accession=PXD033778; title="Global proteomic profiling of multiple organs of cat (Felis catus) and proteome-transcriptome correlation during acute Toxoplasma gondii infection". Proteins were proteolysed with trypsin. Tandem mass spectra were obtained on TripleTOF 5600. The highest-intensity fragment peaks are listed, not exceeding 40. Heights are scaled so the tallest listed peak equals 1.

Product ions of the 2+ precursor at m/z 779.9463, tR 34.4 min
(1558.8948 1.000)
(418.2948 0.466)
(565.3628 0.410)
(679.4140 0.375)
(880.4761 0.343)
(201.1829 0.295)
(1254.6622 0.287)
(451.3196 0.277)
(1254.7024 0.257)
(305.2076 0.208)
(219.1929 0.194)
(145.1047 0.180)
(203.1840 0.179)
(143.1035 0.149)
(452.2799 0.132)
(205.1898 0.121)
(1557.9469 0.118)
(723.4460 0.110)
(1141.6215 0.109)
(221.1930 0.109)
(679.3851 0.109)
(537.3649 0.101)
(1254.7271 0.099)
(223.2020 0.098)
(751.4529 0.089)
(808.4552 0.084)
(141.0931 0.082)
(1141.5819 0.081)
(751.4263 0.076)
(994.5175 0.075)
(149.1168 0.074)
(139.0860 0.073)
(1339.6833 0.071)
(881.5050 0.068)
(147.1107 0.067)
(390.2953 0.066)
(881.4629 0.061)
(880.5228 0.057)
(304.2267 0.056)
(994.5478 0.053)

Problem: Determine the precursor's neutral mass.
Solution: Applying (m/z − 1.00728) × 2 yields 1557.878 Da.

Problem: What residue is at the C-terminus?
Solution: Lysine, K.

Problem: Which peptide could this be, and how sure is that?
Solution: [iTRAQ8plex]-LFWEPMK[iTRAQ8plex]
Probability correct: 99%

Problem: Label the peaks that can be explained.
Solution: prec = 1558.89, b1 = 418.29, b2 = 565.36, y3 = 679.41, b4 = 880.48, y1 = 451.32, a3 = 723.45, y6 = 1141.62, a2 = 537.36, b3 = 751.45, y4 = 808.46, a1 = 390.30, y5 = 994.55

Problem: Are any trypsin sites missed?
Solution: None present.

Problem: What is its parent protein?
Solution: Glutathione peroxidase (GPX3, A0ABI7YDU6), residues 168 to 174; it is shared, with other genes numbering 1.